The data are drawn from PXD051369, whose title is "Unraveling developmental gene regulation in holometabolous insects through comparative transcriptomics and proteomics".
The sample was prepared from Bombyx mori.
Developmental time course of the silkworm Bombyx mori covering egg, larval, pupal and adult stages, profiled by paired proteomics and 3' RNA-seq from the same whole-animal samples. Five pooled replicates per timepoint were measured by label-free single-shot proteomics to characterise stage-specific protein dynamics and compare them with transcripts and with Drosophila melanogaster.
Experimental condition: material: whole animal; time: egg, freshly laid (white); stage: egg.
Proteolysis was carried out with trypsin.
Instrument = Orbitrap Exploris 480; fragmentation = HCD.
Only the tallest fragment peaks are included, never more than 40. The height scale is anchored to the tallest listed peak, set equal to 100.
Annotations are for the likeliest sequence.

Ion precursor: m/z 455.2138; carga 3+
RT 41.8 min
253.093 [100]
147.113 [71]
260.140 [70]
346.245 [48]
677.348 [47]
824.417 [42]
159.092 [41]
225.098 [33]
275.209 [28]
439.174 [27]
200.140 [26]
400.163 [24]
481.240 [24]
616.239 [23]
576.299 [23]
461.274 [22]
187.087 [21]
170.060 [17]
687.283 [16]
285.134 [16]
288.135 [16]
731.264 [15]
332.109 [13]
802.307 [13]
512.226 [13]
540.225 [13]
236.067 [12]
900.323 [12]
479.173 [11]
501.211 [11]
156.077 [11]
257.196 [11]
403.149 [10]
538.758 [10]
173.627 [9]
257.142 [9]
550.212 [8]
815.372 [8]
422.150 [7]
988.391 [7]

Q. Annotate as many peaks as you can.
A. 147.113 (y1 +K), 275.209 (y2 +K), 346.245 (y3 +A), 173.627 (y3^2+), 461.274 (y4 +D), 576.299 (y5 +D), 677.348 (y6 +T), 824.417 (y7 +F), 481.240 (y8^2+ +H), 538.758 (y9^2+ +D), 288.135 (b2 +TW), 540.225 (b4 +DH), 687.283 (b5 +F), 257.196 (y2-H2O), 260.140 (a2), 512.226 (a4), 200.140 (int(AK)), 225.098 (int(DH-CO)), 253.093 (int(DH)), 257.142 (int(HF-CO)), 285.134 (int(HF)), 332.109 (int(TDD)), 400.163 (int(DHF)), 403.149 (int(TDDA)), 439.174 (int(WDH)), 501.211 (int(DHFT)), 159.092 (W immonium)

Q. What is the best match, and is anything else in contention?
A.
1. TWDHFTDDAKK (confident)

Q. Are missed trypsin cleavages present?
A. Missed after K10; count 1.